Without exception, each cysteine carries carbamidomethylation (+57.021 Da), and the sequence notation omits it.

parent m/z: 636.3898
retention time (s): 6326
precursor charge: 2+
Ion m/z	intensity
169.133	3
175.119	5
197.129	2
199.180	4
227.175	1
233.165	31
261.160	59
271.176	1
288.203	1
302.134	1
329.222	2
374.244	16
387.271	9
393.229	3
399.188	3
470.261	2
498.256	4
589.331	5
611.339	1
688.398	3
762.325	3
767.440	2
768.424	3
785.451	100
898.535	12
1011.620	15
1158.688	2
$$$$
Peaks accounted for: y1 +R (175.119), y2 +I (288.203), y3 +V (387.271), y5 +SD (589.331), y6 +V (688.398), y7 +P (785.451), y7++ (393.229), y8 +I (898.535), y9 +L (1011.620), y10 +F (1158.688), b2 +IF (261.160), b3 +L (374.244), y2-NH3 (271.176), y7-H2O (767.440), y7-NH3 (768.424), a2 (233.165), internal PV-CO (169.133), internal PV (197.129), internal LI-CO (199.180), internal LI (227.175), internal VSD (302.134), internal PVSD (399.188), internal PVSDV (498.256), internal PVSDVI (611.339)
Top hit: IFLIPVSDVIR
ID confidence: 99%
Competing matches: n/a
Elemental formula: C61H102N14O15
Theoretical neutral mass: 1270.7649 Da
Cleavages seen: 9 of 10
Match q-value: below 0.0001
Source protein: Nitrogen regulatory protein P-II (KK1_011022, A0A151TXH9)
Measured neutral mass: 1270.765 Da
Order not shown by the fragments: S7-D8

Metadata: Species of origin: Cajanus cajan. The sample was digested using trypsin. Spectrometer: Q Exactive HF.